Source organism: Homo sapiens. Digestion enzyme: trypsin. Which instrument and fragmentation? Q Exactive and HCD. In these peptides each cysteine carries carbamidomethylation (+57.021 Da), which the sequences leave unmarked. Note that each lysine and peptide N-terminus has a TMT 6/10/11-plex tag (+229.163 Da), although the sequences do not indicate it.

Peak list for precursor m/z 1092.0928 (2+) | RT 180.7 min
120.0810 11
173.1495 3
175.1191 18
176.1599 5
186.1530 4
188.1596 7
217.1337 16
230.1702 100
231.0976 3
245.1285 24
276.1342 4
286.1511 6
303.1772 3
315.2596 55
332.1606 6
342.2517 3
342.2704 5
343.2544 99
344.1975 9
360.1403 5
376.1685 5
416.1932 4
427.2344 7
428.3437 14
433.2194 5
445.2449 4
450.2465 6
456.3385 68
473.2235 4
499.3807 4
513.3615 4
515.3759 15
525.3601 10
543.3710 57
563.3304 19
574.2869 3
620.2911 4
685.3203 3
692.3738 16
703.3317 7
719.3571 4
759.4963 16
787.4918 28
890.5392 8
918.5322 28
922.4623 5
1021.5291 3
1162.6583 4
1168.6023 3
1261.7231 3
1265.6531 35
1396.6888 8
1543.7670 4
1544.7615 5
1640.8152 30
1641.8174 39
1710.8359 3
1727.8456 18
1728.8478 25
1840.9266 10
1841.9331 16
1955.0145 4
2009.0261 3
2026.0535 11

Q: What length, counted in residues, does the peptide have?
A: A total of 16 residues.

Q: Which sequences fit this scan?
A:
1. LLSPFMPFVTEELFQR | 99%

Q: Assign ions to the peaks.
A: Imm-F 120.0810; y1 175.1191; internal PF-CO 217.1337; intact tag 230.1702; internal TE 231.0976; internal PF 245.1285; internal FQ 276.1342; y2-NH3 286.1511; y2 303.1772; a1 315.2596; internal SPF 332.1606; b1 343.2544; internal PFV 344.1975; internal TEE 360.1403; internal PFM 376.1685; a2 428.3437; y3-NH3 433.2194; internal LSPF 445.2449; y3 450.2465; b2 456.3385; internal PFMP 473.2235; a3 515.3759; b3-H2O 525.3601; b3 543.3710; y4 563.3304; internal PFVTE 574.2869; internal PFMPF 620.2911; y5 692.3738; internal PFVTEE 703.3317; internal PFMPFV 719.3571; a5 759.4963; b5 787.4918; a6 890.5392; b6 918.5322; y7 922.4623; y8 1021.5291; b8 1162.6583; y9 1168.6023; b9 1261.7231; y10 1265.6531; y11 1396.6888; y12 1543.7670; y12 M+1 1544.7615; y13 1640.8152; y13 M+1 1641.8174; y14 1727.8456; y14 M+1 1728.8478; y15 1840.9266; y15 M+1 1841.9331